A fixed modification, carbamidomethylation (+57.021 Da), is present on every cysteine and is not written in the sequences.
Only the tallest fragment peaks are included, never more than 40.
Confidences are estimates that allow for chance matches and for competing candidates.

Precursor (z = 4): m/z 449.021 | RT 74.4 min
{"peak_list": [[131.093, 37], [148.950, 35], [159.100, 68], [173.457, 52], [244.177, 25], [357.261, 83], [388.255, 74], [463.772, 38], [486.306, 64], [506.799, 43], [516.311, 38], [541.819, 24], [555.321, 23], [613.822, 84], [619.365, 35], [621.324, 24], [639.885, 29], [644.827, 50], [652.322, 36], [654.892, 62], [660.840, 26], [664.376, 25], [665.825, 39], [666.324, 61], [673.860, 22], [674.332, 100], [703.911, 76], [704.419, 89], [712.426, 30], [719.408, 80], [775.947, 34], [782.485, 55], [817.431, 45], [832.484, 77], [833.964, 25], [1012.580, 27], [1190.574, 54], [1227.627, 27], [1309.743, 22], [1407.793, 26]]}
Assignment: LAVSQVPRSGKPAELLK, 99%
Chemical formula: C80H141N23O23 | Calculated mass: 1792.0571 Da | Bond coverage: 11 of 16 | Protein's organism: Mus musculus | Precursor neutral mass: 1792.055 Da | Stretches of unproven order: A2-S4, V6-P7, S9-G10, K11-P12
Interpreted peaks:
  131.09 z1+
  244.18 z2+
  357.26 z3+
  388.26 c4+
  463.77 z9++
  486.31 z4+
  506.80 c10++
  516.31 c5+
  541.82 z10++
  555.32 z16+++
  619.37 c12++
  639.89 z12++
  654.89 c13++
  703.91 z13++
  704.42 z13++ isotope
  712.43 c7+
  719.41 c14++
  775.95 c15++
  782.49 z7+
  832.48 c16++
  1012.58 c10+

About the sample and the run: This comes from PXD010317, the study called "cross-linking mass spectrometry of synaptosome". The sample was prepared from Mus musculus. Synaptosomes/microsomes isolated by sucrose-gradient centrifugation, cross-linked with 1 mM DSSO, reduced, alkylated, Lys-C/trypsin digested, SCX fractionated; C18 reversed-phase LC on Orbitrap with CID-MS2-MS3-ETD-MS2 acquisition. Experimental condition: run type: fraction series; strain: C57BL/6; material: hippocampus; extract: synaptosome fraction; treatment: DSSO cross-linking; fraction: SCX fraction 17. The protease here was trypsin. Fragmentation: ETD; instrument: LTQ Orbitrap Elite.